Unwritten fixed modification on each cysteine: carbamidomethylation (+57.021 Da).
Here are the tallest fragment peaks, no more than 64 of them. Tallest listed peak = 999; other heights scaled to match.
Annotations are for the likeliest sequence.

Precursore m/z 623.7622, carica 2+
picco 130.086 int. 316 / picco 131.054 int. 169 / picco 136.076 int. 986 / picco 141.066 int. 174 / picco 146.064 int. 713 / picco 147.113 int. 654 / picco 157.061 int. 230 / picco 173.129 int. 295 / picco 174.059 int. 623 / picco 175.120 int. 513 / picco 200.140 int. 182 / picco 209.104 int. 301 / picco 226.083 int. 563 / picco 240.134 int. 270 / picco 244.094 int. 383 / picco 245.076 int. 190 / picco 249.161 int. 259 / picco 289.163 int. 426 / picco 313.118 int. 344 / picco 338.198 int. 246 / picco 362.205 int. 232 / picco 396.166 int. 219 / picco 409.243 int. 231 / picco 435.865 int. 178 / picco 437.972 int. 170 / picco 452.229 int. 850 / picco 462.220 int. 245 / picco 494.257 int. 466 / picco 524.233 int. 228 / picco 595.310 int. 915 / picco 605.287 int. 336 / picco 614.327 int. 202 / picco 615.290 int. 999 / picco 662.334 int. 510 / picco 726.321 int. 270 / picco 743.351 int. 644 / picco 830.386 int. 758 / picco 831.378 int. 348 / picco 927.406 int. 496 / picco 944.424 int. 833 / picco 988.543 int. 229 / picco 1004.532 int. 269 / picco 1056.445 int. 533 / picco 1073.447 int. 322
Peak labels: 136.08 imm Y, 146.06 a1, 174.06 b1, 175.12 y1, 226.08 EN-H2O internal, 244.09 EN internal, 289.16 y2, 452.23 y3, 615.29 y4, 726.32 y5-NH3, 743.35 y5, 830.39 y6, 927.41 y7-NH3, 944.42 y7, 1056.45 y8-NH3
Possible sequences:
1. [+42.0106]-MENSQYYNR (very high)
Formula: C52H75N15O19S; Calculated monoisotopic mass: 1245.5084 Da; Error: +1.1 ppm; Intensity explained: 52%; Backbone bonds with an ion: 8 of 8; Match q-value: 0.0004

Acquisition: The peptides come from proteins digested with trypsin. The data were collected using HCD fragmentation.